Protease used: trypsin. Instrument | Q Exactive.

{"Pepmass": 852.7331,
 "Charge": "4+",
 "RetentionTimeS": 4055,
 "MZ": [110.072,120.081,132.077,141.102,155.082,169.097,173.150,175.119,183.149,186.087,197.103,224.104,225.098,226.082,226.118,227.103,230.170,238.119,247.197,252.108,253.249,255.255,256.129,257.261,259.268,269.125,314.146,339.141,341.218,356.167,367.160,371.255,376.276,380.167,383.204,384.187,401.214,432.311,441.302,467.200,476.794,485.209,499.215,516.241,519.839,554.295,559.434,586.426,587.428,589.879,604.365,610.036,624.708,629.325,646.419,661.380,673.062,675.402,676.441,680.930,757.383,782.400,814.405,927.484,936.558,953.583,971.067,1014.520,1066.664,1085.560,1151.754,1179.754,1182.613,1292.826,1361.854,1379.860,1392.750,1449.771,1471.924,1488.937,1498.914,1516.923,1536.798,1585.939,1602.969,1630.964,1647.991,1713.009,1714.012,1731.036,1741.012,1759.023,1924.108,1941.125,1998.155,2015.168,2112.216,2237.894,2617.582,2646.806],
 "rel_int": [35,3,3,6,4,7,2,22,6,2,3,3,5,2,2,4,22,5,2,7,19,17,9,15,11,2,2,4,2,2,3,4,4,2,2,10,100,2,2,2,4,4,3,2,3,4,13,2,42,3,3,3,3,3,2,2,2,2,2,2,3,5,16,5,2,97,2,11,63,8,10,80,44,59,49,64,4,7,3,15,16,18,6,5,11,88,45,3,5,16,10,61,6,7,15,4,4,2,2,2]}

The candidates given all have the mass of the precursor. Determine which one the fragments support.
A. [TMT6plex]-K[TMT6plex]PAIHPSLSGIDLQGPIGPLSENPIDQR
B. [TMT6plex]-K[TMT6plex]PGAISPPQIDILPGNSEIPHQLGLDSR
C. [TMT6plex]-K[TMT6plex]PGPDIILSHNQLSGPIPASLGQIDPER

C, i.e. [TMT6plex]-K[TMT6plex]PGPDIILSHNQLSGPIPASLGQIDPER. Compare the matched b and y ions: 2 for A, 3 for B and 25 for C.

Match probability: 99%
What each peak is: {"imm H": 110.072, "int PA-CO": 141.102, "int PG": 155.082, "int PA": 169.097, "y1": 175.119, "int GQ": 186.087, "int SH-CO": 197.103, "int SH": 225.098, "int PE": 227.103, "intact tag": 230.170, "int PAS-H2O": 238.119, "int HN": 252.108, "int PAS": 256.129, "int SHN": 339.141, "int PGPD": 367.160, "b3++": 371.255, "int HNQ": 380.167, "y3-H2O": 383.204, "y3-NH3": 384.187, "y3": 401.214, "int SHNQ": 467.200, "y4-NH3": 499.215, "y4": 516.241, "int PASLGQ": 554.295, "a1": 559.434, "b1": 587.428, "b13+++": 624.708, "y5": 629.325, "y6": 757.383, "y7": 814.405, "y8": 927.484, "b13++": 936.558, "b5": 953.583, "b14-H2O++": 971.067, "y9": 1014.520, "b6": 1066.664, "y10": 1085.560, "a7": 1151.754, "b7": 1179.754, "y11": 1182.613, "b8": 1292.826, "b9-H2O": 1361.854, "b9": 1379.860, "y13": 1392.750, "y14": 1449.771, "a10": 1488.937, "b10-H2O": 1498.914, "b10": 1516.923, "y15": 1536.798, "a11": 1602.969, "b11": 1630.964, "a12": 1731.036, "b12-H2O": 1741.012, "b12": 1759.023, "b14-H2O": 1941.125, "b15-H2O": 1998.155}